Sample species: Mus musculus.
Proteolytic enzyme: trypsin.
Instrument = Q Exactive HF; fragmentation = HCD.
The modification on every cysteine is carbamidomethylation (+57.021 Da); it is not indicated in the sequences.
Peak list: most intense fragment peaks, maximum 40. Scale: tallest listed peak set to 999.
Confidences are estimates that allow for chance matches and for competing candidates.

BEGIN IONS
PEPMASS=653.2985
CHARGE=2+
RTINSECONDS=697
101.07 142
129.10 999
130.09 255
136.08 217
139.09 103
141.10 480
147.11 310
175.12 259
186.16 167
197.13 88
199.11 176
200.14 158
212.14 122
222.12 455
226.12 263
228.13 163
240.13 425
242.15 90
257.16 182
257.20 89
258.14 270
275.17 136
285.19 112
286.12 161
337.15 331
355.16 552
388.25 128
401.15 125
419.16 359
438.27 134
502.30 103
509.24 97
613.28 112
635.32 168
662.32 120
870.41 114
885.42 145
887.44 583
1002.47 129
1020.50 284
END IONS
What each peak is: y1 +K 147.11, y2 +Q 275.17, y3 +L 388.25, y4 +N 502.30, y5 +C 662.32, y7 +PQ 887.44, y8 +D 1002.47, b3 +[Formyl]-M[Oxidation]KD 419.16, y1-H2O 129.10, y1-NH3 130.09, y2-H2O 257.16, y2-NH3 258.14, y7-NH3 870.41, b2-CH4SO 240.13, b2-H2O 286.12, b3-CH4SO 355.16, b3-H2O 401.15, internal PQCNL 613.28, imm Q 101.07
Sequence: [Formyl]-M[Oxidation]KDPQCNLQK - fairly high
Calculated mass: 1304.5853 Da
Share of listed intensity explained: 56%
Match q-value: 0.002
Protein match: NACHT, LRR and PYD domains-containing protein 3 (Nlrp3, Q8R4B8)
Location: 876-885
Species: Mus musculus
Precursor neutral mass: 1304.582 Da
Stretches of unproven order: M1-K2, P4-Q5